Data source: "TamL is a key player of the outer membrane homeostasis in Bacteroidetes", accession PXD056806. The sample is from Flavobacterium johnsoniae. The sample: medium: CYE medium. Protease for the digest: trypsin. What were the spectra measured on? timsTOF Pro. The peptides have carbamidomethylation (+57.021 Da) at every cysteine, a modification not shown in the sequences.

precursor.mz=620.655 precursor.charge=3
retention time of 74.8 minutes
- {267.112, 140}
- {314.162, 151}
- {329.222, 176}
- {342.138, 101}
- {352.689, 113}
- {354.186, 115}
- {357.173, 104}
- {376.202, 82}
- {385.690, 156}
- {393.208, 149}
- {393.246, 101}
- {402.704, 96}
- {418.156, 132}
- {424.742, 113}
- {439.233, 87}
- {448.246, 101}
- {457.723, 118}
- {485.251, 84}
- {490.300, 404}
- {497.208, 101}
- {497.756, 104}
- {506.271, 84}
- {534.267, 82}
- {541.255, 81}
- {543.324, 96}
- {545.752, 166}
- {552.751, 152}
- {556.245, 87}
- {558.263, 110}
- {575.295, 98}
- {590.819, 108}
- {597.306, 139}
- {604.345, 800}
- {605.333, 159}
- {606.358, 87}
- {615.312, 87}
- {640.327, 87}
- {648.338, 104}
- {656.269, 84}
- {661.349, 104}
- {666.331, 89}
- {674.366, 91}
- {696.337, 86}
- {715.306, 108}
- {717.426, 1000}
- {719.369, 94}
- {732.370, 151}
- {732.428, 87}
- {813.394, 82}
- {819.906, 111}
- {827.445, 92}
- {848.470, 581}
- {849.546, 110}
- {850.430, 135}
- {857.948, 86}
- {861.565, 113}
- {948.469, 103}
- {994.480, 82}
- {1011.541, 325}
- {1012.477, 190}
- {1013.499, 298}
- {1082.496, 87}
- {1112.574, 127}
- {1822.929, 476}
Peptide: FKNWATTYMINPFVK
Confidence: 99%
Other contenders: none
PTMs: none | Chemical formula: C90H130N20O21S | Explained intensity: 40% | Bond coverage: 7 of 14 | Organism: Flavobacterium johnsoniae | Specificity: one end was not made by the enzyme
Fragment matches:
- 393.25: y3
- 424.74: y7(2+)
- 490.30: y4
- 497.21: int TTYM
- 497.76: y8-17(2+)
- 506.27: y8(2+)
- 604.35: y5
- 717.43: y6
- 848.47: y7
- 994.48: b8-18
- 1011.54: y8
- 1012.48: b8
- 1112.57: y9